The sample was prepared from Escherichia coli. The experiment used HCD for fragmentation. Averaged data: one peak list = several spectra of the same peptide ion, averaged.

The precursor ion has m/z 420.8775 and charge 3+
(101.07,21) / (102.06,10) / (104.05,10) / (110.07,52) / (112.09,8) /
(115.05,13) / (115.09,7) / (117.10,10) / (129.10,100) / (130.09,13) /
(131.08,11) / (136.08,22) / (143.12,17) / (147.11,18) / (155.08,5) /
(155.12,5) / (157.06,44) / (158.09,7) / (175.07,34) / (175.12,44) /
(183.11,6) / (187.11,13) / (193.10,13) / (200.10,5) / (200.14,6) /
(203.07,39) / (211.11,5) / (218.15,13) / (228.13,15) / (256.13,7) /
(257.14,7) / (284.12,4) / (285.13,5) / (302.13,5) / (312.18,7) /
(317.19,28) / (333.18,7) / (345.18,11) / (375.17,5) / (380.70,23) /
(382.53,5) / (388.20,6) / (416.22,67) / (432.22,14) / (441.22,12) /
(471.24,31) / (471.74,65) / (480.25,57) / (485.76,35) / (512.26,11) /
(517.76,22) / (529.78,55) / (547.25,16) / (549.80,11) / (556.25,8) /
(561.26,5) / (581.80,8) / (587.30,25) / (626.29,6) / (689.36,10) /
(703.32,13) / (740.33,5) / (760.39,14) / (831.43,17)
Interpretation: SDVQAAK[Methyl]DDAAR (likely, 65%) / SDVQAAKD[Methyl]DAAR (unlikely, 30%)
Taxon: Escherichia coli
Matched peaks for the leading candidate:
- 101.07: immonium Q
- 112.09: immonium R-NH3
- 158.09: y1-NH3
- 175.07: a2
- 175.12: y1
- 200.10: QA internal
- 200.14: VQ-CO internal
- 203.07: b2
- 228.13: VQ internal
- 284.12: b3-H2O
- 302.13: b3
- 317.19: y3
- 345.18: y6++
- 380.70: y7++
- 416.22: y8++
- 432.22: y4
- 471.24: y9-H2O++
- 471.74: y9-NH3++
- 480.25: y9++
- 529.78: y10++
- 547.25: y5
- 587.30: y11++
- 689.36: y6
- 760.39: y7
- 831.43: y8